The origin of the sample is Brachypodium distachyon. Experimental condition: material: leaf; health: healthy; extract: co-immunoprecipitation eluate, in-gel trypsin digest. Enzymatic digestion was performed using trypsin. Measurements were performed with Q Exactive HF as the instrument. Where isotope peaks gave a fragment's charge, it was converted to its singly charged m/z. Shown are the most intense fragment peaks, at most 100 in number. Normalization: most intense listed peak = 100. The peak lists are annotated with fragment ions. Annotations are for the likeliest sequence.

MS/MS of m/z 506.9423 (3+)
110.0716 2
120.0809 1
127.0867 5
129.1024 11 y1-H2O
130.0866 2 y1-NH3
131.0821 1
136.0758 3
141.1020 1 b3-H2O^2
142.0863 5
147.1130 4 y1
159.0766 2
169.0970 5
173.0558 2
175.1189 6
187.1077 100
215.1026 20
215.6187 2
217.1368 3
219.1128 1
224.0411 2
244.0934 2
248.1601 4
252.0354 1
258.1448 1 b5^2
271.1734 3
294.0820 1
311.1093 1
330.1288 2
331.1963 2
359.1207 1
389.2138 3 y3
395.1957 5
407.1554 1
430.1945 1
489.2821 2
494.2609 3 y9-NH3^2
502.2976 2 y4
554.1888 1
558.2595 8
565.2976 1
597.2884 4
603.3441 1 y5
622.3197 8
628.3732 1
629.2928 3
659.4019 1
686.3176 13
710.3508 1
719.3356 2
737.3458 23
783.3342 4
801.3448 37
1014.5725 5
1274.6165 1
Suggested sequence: IKGESLSSNTLNQK (confidence 0.90)
Elemental formula: C63H111N19O24; Calculated mass: 1517.8049 Da; Mass error: +0.1 ppm; Matched intensity: 9%; Bonds covered: 5 of 13; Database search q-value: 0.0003; From protein: Subtilisin-like protease (LOC100826868, A0A2K2CVQ1); Order taken from the database: I1-S5, L6-N9, N12-Q13